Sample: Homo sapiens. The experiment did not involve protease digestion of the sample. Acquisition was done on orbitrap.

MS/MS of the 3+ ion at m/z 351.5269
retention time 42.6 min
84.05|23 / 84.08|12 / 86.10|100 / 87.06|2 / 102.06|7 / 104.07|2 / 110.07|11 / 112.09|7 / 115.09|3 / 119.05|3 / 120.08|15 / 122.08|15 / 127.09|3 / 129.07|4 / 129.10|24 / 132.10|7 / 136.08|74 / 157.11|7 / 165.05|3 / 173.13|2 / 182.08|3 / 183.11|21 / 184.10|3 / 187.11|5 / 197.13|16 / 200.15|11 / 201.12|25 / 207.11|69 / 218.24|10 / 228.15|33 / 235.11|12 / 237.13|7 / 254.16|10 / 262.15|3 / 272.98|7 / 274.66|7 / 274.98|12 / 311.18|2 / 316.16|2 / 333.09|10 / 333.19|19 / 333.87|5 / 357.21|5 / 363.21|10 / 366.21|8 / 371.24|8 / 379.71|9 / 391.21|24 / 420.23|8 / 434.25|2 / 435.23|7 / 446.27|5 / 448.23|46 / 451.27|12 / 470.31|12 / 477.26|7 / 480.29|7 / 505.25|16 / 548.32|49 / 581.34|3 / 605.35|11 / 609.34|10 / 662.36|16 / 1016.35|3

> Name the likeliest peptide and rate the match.
RAYGGPRYL
Match probability: 0.99

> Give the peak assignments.
L/I immonium at 86.10; Y immonium at 136.08; int(AY-CO) at 207.11; y4 at 548.32; b4 at 448.23; b2 at 228.15; b3 at 391.21; b5 at 505.25; y6 at 662.36; int(AY) at 235.11; y3 at 451.27; y5 at 605.35; a2 at 200.15; a3 at 363.21; int(PR) at 254.16; b7²⁺ at 379.71; a4 at 420.23; a5 at 477.26; y4²⁺ at 274.66; y1 at 132.10; R-NH3 immonium at 112.09; int(GPR) at 311.18

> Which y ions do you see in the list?
y1, y3, y4, y5 and y6.

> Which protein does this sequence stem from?
Inositol 1,4,5-trisphosphate receptor-interacting protein-like 2 (ITPRIPL2, Q3MIP1), residues 508 to 516.